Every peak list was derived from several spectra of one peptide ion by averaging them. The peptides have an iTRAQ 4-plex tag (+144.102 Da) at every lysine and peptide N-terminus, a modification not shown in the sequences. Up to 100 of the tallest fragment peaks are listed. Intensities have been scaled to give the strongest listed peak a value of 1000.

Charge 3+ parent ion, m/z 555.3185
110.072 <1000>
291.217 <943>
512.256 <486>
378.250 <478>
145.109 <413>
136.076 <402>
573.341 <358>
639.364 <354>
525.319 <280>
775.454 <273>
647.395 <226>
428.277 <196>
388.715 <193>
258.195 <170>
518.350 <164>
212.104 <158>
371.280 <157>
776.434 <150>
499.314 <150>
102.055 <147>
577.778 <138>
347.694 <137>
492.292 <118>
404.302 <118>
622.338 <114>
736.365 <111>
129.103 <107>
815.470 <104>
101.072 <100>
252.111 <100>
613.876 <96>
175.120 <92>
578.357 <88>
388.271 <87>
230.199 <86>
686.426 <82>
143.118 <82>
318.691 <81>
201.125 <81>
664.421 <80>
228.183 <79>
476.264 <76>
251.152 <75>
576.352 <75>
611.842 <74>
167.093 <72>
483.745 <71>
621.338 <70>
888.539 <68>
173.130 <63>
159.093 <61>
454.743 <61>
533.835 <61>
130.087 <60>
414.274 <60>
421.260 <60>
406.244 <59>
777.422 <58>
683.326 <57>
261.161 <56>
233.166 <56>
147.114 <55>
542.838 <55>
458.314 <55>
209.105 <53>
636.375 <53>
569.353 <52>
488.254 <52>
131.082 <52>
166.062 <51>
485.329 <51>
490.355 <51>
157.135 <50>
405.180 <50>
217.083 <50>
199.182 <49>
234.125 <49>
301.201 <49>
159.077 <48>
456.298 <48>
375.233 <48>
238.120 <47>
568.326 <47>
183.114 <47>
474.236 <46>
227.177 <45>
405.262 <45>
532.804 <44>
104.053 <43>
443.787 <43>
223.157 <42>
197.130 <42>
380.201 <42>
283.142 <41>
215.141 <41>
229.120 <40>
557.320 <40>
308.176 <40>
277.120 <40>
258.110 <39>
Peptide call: ILFEQIHNFSK - 99%
Elemental formula: C73[13C]6H122N18[15N]2O19
Theoretical neutral mass: 1662.9337 Da
Share of listed intensity explained: 48%
Cleavages seen: 10 of 10
Order not fixed by the main ion series: none
Assigned peaks:
mz,ion
291.217,y1+ +K
378.250,y2+ +S
525.319,y3+ +F
639.364,y4+ +N
388.715,y5++ +H
258.195,b1+ +I
371.280,b2+ +L
518.350,b3+ +F
647.395,b4+ +E
775.454,b5+ +Q
888.539,b6+ +I
622.338,y4-NH3+
380.201,y5-NH3++
230.199,a1+
490.355,a3+
223.157,internal IH-CO
233.166,internal LF-CO
251.152,internal IH
252.111,internal HN
258.110,internal EQ
261.161,internal LF
277.120,internal FE
405.180,internal FEQ
101.072,Imm-Q
102.055,Imm-E
110.072,Imm-H
145.109,intact tag

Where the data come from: organism=Plasmodium falciparum. For these spectra the fragmentation method was HCD.